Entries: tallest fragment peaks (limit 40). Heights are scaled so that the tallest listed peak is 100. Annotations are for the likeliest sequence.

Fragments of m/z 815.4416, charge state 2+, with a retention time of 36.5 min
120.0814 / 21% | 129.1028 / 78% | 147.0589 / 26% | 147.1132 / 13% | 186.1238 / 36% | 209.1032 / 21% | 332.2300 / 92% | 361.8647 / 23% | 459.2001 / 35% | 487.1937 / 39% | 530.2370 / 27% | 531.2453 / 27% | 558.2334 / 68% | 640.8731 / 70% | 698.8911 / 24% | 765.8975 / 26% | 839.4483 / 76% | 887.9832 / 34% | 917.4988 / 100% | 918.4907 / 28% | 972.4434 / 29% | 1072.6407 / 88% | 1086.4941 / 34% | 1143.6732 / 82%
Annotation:
120.0814: F immonium
129.1028: y1-H2O
147.1132: y1
186.1238: GK internal
209.1032: HA internal
332.2300: y3
459.2001: a4
487.1937: b4
530.2370: a5
558.2334: b5
640.8731: y12^2
972.4434: b9
1072.6407: y10
1086.4941: b10
1143.6732: y11
Best hit: SFDHASVDINLVGKK - secure
Theoretical neutral mass: 1628.8522 Da
Precursor error: +10.1 ppm
Bonds covered: 7 of 14
Protein's organism: Dictyostelium discoideum
Precursor neutral mass: 1628.869 Da

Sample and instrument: Sample species: Dictyostelium discoideum. Proteins were digested with trypsin. Setup: Q Exactive, HCD.